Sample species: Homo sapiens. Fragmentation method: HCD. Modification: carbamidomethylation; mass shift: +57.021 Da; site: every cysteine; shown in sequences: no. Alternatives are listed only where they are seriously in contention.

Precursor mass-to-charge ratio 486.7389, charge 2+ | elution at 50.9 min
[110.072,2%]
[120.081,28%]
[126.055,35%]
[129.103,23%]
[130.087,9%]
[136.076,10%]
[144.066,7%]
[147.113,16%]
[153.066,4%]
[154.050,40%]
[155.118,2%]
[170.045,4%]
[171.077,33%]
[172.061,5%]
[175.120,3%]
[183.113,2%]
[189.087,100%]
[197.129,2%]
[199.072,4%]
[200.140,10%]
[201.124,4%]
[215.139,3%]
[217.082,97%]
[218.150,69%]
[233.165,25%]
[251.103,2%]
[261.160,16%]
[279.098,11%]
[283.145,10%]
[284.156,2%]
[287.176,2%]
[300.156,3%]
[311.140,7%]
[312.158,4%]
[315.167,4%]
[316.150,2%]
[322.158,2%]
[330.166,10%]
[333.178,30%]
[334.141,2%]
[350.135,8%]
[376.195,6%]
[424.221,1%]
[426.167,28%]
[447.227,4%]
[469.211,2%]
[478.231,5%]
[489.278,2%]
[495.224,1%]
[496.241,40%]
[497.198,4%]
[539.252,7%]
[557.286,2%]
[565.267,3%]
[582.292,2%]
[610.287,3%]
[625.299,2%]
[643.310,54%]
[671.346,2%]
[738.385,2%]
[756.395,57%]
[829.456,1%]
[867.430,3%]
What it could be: {"SELFYDAK": "99%"}
Modified residues: none
Theoretical neutral mass: 971.4600 Da
Precursor mass error: +3.3 ppm
Matched intensity: 79%
Cleavages seen: 6 of 7
Source protein: RuvB-like 1 (RUVBL1, Q9Y265)
Location: 434-441
Explained peaks: 120.081 -> immonium F, 129.103 -> y1-H2O, 130.087 -> y1-NH3, 136.076 -> immonium Y, 147.113 -> y1, 189.087 -> a2, 199.072 -> b2-H2O, 200.140 -> y2-H2O, 201.124 -> y2-NH3, 217.082 -> b2, 218.150 -> y2, 233.165 -> int LF-CO, 251.103 -> int YD-CO, 261.160 -> int LF, 279.098 -> int YD, 283.145 -> int FY-CO, 311.140 -> int FY, 312.158 -> b3-H2O, 315.167 -> y3-H2O, 316.150 -> y3-NH3, 322.158 -> y5(2+), 330.166 -> b3, 333.178 -> y3, 350.135 -> int YDA, 424.221 -> int LFY, 426.167 -> int FYD, 478.231 -> y4-H2O, 496.241 -> y4, 539.252 -> int LFYD, 625.299 -> y5-H2O, 643.310 -> y5, 738.385 -> y6-H2O, 756.395 -> y6, 867.430 -> y7-H2O